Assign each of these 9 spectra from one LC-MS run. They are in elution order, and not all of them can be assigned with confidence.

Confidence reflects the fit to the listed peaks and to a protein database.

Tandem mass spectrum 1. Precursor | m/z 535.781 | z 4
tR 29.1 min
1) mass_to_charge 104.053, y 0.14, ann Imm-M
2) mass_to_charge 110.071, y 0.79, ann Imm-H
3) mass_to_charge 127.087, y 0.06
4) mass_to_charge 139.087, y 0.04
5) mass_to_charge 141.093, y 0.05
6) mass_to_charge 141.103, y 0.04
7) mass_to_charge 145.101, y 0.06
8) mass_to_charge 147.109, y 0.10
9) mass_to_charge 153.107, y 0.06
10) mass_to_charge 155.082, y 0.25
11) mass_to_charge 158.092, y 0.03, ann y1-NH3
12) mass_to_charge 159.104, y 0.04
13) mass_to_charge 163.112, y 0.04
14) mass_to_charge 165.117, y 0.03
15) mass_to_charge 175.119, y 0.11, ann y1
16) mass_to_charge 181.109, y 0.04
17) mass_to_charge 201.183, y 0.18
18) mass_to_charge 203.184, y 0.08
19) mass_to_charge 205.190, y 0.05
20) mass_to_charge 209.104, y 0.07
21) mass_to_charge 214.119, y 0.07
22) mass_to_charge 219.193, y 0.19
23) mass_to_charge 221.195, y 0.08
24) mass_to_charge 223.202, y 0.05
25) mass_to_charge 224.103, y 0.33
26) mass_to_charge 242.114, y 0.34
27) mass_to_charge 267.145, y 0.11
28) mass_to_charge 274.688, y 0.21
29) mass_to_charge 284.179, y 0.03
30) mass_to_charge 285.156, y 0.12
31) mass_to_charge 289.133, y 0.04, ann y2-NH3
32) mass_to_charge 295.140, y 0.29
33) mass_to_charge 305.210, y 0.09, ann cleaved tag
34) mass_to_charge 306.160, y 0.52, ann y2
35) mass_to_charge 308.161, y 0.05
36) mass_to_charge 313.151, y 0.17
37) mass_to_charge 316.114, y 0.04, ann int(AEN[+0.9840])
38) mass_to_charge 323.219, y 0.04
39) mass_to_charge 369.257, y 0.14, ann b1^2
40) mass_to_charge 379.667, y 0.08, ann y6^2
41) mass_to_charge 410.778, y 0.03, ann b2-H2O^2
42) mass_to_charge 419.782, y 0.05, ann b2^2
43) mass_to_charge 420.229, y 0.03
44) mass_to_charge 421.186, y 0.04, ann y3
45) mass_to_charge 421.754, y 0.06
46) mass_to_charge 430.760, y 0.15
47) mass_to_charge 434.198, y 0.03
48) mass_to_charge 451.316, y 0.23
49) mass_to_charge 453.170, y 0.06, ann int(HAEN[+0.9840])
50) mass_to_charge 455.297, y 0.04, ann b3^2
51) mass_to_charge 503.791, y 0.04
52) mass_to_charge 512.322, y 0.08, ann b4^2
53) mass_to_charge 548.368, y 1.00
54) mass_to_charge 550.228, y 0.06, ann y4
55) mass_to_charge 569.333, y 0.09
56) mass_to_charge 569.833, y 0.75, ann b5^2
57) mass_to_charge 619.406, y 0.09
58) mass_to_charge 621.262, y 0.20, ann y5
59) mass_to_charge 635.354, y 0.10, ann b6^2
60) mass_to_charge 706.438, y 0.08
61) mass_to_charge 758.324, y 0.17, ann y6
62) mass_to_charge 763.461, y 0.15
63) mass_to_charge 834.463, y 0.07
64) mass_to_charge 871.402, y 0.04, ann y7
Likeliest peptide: [+304.2054]-K[+304.2054]TANDMIHAEN[+0.9840]MR, probability 0.99
Modifications: an iTRAQ 8-plex tag on the N-terminus, an iTRAQ 8-plex tag on K1 and deamidation on N11; Matched intensity: 40%; Taxon: Capra hircus

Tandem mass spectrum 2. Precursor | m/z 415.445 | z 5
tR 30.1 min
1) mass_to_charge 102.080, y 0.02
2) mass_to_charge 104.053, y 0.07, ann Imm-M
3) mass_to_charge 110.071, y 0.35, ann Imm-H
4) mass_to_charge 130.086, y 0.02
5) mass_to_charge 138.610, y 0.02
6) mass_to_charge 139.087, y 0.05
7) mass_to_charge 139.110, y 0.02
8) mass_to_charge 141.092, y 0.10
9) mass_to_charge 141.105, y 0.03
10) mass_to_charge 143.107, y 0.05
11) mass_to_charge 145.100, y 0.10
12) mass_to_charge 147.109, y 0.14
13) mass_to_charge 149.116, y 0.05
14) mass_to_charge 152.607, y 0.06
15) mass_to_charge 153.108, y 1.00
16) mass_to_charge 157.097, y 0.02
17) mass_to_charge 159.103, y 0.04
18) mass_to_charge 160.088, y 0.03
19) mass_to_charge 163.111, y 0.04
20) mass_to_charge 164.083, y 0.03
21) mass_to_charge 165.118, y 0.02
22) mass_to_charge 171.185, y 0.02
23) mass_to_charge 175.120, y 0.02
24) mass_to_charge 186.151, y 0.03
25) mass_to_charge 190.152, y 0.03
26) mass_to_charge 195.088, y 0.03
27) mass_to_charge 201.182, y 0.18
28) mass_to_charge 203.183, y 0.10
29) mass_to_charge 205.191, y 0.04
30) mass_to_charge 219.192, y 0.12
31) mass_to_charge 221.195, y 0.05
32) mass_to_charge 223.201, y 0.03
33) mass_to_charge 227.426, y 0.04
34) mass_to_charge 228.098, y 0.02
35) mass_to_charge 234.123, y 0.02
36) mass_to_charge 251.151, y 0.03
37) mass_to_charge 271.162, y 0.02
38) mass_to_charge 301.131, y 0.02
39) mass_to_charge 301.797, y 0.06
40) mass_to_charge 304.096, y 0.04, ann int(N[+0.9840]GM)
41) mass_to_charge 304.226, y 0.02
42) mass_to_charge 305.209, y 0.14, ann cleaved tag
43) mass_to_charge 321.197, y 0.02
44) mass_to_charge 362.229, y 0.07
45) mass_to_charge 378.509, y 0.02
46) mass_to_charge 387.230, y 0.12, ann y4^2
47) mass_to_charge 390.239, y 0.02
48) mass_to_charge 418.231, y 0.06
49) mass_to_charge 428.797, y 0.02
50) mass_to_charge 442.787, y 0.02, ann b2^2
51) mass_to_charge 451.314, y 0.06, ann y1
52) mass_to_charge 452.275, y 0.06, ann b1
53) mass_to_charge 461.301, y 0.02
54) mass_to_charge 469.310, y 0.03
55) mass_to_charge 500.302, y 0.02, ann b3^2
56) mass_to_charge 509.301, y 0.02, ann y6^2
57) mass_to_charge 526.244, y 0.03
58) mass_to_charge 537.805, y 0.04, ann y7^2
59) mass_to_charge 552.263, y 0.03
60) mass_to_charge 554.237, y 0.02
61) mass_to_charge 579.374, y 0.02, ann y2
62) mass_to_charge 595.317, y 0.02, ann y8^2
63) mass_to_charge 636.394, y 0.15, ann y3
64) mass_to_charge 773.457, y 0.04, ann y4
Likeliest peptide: [+304.2054]-FK[+304.2054]N[+0.9840]GMLHGQK[+304.2054], probability 0.90
Modifications: an iTRAQ 8-plex tag on the N-terminus, an iTRAQ 8-plex tag on K2, deamidation on N3 and an iTRAQ 8-plex tag on K10; Matched intensity: 28%; Taxon: Capra hircus

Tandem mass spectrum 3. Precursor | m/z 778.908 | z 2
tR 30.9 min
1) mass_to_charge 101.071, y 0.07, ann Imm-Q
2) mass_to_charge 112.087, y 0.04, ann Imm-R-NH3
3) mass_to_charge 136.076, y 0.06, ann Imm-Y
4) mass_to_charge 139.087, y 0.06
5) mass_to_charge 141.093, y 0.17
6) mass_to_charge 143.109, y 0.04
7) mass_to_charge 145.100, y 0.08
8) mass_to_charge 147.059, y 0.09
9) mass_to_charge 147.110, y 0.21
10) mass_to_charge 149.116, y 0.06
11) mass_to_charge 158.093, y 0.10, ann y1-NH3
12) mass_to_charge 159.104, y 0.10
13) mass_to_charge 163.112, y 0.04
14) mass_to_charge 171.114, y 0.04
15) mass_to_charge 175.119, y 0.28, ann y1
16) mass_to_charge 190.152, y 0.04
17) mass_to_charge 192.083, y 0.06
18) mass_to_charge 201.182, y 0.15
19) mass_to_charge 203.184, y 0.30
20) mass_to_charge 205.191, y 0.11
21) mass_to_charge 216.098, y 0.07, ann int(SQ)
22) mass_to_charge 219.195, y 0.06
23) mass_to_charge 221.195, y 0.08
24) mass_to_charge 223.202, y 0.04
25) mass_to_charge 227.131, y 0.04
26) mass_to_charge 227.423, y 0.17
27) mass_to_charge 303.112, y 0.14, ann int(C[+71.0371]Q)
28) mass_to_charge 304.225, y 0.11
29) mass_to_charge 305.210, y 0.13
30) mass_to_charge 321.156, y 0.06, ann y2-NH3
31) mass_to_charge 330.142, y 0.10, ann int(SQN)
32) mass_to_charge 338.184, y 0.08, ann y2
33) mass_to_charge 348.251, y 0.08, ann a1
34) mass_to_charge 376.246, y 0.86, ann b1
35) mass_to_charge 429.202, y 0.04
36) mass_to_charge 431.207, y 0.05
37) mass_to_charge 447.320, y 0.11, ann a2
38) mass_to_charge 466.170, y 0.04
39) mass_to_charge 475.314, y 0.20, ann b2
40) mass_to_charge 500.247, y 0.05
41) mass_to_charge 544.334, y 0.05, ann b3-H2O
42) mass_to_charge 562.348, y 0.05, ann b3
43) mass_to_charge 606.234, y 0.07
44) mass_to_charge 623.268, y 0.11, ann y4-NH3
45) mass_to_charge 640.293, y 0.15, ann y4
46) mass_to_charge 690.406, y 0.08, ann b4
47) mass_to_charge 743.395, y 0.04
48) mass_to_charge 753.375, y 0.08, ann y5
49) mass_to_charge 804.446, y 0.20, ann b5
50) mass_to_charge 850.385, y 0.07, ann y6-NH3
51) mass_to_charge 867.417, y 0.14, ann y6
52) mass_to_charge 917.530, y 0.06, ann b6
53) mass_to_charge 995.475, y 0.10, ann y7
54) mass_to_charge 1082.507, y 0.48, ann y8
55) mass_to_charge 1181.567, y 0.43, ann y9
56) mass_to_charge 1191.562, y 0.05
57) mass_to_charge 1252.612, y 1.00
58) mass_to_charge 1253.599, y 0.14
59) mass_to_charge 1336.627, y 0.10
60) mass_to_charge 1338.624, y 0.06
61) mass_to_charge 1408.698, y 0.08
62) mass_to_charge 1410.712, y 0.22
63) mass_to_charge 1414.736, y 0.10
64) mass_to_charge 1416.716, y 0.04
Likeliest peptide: [+304.2054]-AVSQNIC[+71.0371]QYR, probability 0.75

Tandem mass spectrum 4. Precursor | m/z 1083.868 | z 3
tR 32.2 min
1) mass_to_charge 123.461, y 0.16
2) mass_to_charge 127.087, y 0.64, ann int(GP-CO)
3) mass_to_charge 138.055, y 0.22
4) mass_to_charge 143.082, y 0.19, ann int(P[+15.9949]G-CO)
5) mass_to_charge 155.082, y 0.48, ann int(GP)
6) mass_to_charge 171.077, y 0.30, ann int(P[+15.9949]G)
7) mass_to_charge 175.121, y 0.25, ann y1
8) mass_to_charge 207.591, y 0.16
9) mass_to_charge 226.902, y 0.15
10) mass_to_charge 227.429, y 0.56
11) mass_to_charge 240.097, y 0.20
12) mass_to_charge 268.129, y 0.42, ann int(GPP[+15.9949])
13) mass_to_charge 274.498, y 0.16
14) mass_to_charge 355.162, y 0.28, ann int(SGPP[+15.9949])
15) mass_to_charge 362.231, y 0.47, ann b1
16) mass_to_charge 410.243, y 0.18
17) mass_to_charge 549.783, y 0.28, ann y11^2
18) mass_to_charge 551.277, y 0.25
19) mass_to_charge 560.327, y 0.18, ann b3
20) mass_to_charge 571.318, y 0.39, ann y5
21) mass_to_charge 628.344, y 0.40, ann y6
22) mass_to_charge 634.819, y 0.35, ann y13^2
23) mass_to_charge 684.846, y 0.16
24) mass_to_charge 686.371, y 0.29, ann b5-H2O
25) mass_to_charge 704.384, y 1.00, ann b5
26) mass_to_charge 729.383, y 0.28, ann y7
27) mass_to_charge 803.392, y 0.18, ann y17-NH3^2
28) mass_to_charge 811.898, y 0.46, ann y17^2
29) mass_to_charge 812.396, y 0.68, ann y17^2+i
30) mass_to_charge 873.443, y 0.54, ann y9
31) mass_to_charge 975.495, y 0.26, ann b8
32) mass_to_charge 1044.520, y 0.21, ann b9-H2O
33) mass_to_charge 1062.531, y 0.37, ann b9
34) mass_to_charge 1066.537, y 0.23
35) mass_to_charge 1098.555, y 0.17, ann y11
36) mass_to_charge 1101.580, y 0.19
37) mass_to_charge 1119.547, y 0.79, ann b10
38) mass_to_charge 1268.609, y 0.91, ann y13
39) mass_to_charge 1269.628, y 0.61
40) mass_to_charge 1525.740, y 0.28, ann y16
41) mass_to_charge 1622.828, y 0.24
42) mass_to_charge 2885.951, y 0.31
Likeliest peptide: [+304.2054]-GPTGSP[+15.9949]GTSGPP[+15.9949]GLAGPP[+15.9949]GSP[+15.9949]GPQGSTGP[+15.9949]P[+15.9949]GIR, probability 0.35

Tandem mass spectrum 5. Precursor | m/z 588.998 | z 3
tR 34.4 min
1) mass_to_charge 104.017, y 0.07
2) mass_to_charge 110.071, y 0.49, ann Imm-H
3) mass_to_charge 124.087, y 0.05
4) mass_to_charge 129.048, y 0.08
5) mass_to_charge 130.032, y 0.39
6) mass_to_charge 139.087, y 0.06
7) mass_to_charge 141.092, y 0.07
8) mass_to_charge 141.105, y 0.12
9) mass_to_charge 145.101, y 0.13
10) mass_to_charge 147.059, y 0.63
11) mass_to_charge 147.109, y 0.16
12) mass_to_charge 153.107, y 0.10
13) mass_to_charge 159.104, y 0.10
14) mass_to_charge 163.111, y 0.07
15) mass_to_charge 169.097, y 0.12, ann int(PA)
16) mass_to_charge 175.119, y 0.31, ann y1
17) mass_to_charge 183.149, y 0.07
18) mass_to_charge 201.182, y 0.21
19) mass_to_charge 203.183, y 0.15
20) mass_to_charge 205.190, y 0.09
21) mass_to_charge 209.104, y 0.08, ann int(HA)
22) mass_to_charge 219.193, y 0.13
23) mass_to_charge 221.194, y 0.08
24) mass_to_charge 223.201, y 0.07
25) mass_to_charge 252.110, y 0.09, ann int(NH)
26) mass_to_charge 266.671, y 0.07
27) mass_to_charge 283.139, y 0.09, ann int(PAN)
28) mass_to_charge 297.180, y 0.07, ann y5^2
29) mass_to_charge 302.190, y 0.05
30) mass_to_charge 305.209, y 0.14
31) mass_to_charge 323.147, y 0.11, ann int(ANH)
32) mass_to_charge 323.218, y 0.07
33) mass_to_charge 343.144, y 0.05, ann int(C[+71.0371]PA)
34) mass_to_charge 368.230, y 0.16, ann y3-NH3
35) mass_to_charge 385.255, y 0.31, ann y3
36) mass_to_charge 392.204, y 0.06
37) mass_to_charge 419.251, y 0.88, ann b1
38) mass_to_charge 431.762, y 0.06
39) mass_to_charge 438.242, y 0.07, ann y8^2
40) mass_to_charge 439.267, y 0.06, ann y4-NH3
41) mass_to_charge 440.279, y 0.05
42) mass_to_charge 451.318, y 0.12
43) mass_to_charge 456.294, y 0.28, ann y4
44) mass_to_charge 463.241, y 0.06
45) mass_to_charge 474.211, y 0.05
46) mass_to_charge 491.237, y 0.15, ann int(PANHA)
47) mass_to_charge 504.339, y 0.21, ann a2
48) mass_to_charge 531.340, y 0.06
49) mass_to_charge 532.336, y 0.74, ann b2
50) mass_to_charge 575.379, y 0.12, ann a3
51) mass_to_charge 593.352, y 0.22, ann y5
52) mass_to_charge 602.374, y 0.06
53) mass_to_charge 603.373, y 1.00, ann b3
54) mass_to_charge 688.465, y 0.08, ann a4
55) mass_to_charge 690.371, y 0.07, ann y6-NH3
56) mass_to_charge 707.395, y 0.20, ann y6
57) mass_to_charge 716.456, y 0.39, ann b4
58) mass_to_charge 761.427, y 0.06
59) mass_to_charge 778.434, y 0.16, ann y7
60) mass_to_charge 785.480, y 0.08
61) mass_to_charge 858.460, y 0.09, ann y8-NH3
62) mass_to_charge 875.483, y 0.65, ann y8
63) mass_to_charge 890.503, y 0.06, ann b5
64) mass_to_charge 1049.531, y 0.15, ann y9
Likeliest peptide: [+304.2054]-NLALC[+71.0371]PANHAPLR, probability 0.90
Modifications: an iTRAQ 8-plex tag on the N-terminus and propionamide on C5; Matched intensity: 66%; Taxon: Capra hircus

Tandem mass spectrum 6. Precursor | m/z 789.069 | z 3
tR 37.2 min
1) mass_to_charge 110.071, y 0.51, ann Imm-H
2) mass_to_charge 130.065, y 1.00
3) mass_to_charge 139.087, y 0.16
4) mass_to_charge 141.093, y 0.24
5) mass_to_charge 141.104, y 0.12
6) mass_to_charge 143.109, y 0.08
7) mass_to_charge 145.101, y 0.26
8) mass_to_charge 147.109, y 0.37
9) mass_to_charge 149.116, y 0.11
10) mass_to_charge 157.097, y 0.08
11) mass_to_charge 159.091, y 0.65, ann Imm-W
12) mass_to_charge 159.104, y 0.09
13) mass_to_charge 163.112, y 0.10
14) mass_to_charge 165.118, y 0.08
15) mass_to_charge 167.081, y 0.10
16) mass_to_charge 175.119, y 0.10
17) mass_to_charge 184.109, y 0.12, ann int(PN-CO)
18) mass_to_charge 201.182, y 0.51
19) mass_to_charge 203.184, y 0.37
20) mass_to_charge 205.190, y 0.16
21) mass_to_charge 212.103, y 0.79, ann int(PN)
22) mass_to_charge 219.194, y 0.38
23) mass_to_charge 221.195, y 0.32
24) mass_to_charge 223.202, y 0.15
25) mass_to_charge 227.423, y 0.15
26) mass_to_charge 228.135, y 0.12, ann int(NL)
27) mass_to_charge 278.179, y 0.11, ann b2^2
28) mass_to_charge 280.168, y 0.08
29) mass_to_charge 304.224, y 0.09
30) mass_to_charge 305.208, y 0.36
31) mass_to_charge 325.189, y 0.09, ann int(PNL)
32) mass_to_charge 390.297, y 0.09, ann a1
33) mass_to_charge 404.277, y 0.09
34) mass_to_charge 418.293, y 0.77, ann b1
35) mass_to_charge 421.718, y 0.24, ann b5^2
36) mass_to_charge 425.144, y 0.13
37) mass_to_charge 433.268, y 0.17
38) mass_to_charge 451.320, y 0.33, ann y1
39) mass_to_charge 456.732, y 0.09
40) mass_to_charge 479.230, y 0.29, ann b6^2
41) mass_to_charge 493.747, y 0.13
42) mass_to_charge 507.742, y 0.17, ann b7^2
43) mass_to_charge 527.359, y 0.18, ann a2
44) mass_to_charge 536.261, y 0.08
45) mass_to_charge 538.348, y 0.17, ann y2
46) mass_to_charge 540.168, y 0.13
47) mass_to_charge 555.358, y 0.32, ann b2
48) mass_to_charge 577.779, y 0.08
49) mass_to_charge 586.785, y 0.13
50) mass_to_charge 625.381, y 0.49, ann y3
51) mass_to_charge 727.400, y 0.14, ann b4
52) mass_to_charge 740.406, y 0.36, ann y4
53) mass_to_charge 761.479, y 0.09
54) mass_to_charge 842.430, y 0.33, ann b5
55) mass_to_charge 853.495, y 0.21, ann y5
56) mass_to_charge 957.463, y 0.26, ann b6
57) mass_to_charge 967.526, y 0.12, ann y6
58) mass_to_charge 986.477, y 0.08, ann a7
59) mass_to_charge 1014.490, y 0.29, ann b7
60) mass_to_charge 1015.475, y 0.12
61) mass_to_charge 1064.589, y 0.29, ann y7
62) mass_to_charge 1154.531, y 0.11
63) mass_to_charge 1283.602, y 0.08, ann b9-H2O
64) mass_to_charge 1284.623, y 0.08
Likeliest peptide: [+304.2054]-LHGDDN[+0.9840]GWTPNLDSSK[+304.2054], probability 0.90
Modifications: an iTRAQ 8-plex tag on the N-terminus, deamidation on N6 and an iTRAQ 8-plex tag on K16; Matched intensity: 53%

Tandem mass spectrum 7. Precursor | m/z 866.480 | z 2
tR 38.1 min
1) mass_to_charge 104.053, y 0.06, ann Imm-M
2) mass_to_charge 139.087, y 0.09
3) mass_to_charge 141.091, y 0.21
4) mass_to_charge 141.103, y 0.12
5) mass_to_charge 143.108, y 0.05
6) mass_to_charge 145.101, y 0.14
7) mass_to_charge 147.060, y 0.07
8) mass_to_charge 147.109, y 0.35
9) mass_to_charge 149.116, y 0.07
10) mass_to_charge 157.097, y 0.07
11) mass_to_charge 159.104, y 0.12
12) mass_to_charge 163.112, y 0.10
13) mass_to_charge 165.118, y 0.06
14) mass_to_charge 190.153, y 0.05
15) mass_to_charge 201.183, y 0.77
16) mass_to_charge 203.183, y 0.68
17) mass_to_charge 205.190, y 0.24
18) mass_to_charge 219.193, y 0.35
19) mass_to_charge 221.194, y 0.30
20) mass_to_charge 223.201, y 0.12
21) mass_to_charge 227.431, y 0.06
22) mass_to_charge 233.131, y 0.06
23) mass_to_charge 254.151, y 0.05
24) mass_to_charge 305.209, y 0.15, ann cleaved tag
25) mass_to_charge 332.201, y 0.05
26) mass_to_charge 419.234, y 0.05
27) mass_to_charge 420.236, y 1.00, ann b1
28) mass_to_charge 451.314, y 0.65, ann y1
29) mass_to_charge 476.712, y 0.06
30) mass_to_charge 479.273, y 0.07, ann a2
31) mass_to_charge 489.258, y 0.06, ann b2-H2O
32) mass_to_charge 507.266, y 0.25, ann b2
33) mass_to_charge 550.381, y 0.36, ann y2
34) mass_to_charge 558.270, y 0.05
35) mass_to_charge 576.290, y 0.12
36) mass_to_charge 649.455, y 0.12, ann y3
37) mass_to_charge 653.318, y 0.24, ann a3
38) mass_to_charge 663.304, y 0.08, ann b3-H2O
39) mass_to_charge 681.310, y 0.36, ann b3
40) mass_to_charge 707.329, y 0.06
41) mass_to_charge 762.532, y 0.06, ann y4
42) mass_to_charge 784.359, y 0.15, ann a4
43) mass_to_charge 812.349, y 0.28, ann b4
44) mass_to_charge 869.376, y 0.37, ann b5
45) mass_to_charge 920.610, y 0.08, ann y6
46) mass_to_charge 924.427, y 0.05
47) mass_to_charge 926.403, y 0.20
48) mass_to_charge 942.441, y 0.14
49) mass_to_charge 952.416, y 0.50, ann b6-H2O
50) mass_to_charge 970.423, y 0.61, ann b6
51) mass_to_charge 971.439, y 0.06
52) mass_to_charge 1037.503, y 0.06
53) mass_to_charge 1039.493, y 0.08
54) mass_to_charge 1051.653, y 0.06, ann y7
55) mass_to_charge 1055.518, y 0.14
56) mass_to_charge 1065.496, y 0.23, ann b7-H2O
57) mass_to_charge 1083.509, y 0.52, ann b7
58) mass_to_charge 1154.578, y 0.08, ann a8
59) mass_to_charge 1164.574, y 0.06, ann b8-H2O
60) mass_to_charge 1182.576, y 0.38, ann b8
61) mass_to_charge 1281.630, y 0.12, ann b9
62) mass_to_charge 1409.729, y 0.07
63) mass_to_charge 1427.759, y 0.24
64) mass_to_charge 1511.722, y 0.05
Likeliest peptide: [+304.2054]-DSC[+71.0371]MGTLVVK[+304.2054], probability 0.90
Modifications: an iTRAQ 8-plex tag on the N-terminus, propionamide on C3 and an iTRAQ 8-plex tag on K10; Matched intensity: 55%

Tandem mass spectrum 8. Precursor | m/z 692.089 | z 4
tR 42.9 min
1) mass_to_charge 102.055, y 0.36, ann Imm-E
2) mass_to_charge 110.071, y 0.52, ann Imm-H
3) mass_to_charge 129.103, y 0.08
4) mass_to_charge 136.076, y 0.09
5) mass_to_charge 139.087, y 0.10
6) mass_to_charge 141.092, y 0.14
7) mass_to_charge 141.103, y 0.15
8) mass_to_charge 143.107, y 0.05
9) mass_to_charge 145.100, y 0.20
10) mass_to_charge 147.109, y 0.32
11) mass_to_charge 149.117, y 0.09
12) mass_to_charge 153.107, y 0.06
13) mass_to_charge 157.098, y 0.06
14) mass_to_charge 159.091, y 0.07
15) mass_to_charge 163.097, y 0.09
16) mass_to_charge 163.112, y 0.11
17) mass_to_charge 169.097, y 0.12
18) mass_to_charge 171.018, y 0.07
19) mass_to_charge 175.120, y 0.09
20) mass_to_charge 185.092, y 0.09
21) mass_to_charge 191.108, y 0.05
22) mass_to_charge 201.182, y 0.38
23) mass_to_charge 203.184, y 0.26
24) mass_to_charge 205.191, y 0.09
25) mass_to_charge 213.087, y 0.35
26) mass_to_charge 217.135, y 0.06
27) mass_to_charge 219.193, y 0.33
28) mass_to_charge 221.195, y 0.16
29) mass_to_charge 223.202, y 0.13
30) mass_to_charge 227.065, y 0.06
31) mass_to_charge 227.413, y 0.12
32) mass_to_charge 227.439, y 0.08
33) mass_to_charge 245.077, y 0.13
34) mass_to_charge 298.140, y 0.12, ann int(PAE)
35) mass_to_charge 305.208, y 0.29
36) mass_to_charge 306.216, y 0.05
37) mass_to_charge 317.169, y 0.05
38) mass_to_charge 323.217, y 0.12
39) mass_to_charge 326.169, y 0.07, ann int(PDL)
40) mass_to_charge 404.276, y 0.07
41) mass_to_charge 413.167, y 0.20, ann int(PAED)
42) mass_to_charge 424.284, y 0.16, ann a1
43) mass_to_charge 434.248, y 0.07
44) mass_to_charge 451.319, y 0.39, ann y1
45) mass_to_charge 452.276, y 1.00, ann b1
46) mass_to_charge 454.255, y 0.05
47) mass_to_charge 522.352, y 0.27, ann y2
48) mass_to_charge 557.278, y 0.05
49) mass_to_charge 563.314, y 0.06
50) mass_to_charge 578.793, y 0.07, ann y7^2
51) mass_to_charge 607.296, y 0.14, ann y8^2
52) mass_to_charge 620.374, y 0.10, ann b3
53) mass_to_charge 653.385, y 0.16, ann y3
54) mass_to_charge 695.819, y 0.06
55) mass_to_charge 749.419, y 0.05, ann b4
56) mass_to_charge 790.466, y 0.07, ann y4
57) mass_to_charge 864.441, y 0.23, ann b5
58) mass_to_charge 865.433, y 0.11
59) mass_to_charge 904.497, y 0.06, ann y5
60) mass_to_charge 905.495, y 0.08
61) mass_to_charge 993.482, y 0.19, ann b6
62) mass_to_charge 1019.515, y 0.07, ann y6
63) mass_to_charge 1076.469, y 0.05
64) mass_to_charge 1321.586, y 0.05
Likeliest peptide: [+304.2054]-FPAEDEFPDLSGHN[+0.9840]NHMAK[+304.2054], probability 0.80; [+304.2054]-FPAEDEFPDLSGHNN[+0.9840]HMAK[+304.2054], probability 0.15
Same sequence; the site is what is uncertain.
Taxon: Capra hircus

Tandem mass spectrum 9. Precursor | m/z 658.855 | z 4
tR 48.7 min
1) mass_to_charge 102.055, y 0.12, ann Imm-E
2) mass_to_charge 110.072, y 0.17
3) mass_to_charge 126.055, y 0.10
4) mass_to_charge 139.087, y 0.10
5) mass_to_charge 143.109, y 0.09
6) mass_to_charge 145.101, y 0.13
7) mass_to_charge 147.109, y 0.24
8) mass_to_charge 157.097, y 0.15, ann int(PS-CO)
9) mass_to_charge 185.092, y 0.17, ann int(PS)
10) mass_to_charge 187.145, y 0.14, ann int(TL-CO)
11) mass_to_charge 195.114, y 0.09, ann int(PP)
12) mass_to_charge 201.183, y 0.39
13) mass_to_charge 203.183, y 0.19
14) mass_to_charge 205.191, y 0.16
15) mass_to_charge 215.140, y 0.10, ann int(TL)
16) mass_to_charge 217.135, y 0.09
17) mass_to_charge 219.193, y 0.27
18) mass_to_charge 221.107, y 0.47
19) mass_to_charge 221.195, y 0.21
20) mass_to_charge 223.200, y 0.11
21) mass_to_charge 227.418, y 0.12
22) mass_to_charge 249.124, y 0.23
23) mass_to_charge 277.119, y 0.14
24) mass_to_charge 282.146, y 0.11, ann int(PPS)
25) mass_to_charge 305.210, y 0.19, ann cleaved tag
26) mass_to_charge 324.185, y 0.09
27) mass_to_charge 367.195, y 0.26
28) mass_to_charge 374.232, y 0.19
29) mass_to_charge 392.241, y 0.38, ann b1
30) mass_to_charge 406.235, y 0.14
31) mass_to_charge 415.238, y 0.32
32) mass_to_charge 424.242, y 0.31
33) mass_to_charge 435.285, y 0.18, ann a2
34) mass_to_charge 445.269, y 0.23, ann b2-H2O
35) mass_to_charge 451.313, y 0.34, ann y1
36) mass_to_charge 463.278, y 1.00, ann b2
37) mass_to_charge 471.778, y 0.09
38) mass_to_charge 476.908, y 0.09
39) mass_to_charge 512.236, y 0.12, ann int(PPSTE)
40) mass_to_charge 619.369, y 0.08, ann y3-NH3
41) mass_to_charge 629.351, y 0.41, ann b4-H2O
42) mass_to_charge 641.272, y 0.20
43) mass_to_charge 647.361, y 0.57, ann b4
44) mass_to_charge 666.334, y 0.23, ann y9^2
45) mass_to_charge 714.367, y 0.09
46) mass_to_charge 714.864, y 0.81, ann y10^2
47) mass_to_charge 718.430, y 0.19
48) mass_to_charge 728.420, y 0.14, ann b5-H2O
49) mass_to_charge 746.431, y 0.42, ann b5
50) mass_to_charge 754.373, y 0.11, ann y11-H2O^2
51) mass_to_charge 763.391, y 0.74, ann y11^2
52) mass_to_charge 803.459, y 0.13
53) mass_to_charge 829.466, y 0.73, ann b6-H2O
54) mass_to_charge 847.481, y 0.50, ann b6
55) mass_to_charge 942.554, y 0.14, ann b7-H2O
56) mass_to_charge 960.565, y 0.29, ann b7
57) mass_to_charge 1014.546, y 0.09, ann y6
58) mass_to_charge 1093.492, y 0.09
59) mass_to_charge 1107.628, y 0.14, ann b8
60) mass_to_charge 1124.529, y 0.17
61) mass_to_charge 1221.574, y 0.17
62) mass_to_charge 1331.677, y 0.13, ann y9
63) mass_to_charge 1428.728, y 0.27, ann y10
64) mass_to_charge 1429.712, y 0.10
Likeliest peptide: [+304.2054]-SAPSVTLFPPSTEELNANK[+304.2054] + a sodium ion in place of a proton (+21.982 Da) (site open), probability 0.90

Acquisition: Source species: Capra hircus. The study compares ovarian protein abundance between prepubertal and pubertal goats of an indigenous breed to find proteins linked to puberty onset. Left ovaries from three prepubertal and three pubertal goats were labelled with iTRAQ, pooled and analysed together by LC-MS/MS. Conditions of this sample: strain: Anhui white goat; material: ovary; itraq mix: prepubertal and pubertal ovaries. The protease used was trypsin. What were the spectra measured on? Q Exactive HF.